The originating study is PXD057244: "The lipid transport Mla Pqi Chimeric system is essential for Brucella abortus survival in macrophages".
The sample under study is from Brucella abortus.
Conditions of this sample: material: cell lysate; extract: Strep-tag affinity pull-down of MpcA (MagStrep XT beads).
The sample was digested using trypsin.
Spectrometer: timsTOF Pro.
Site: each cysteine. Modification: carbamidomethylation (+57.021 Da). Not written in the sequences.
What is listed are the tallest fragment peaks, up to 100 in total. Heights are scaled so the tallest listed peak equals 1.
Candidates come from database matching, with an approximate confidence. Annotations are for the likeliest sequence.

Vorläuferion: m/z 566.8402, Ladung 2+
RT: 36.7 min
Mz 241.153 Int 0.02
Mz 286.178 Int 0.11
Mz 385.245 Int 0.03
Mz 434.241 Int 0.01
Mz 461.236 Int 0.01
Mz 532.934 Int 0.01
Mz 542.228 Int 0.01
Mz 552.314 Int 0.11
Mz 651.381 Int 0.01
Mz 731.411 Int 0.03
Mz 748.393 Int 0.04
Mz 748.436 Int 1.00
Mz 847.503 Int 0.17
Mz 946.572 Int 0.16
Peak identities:
* 286.178 = b3
* 385.245 = b4
* 434.241 = y3-NH3
* 461.236 = internal PVTY
* 552.314 = y4
* 651.381 = y5
* 731.411 = y6-NH3
* 748.436 = y6
* 847.503 = y7
* 946.572 = y8
Proposed sequence: SVVVPVTYIR (prob. 0.99)
Molecular formula: C53H89N13O14
Error: +0.6 ppm
Backbone bonds with an ion: 5 of 9
Taxon: Brucella abortus
Stretches of unproven order: S1-V2, T7-R10